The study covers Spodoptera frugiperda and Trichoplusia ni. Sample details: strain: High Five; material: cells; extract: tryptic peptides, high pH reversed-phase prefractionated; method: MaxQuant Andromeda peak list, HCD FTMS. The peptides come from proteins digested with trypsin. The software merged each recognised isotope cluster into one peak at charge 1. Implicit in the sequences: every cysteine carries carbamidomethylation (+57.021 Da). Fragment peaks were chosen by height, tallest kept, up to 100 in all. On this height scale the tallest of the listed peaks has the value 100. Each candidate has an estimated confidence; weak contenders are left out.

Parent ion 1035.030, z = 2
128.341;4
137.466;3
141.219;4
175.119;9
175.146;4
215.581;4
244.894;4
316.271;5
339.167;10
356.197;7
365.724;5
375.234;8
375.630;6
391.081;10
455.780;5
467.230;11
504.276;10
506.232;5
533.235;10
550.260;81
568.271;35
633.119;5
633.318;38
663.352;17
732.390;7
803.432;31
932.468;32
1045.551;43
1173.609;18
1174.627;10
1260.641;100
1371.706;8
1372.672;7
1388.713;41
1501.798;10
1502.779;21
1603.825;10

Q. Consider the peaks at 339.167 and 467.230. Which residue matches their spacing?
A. Delta = 128.063; match: glutamine (Q) (residue mass 128.059).

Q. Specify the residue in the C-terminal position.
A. Arginine, i.e. R.

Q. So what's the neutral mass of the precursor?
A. Evaluating 2 × (m/z − 1.00728) gives 2068.045 Da.

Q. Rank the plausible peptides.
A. (pyro)-QLNQTLQSQLEAVEETVR (confidence 99%)

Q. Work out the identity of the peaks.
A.
mz,ion
175.119,y1+
339.167,b3+
375.234,y3+
467.230,b4+
504.276,y4+
550.260,b5-H2O+
568.271,b5+
633.318,y5+
663.352,b6-H2O+
732.390,y6+
803.432,y7+
932.468,y8+
1045.551,y9+
1173.609,y10+
1260.641,y11+
1388.713,y12+
1501.798,y13+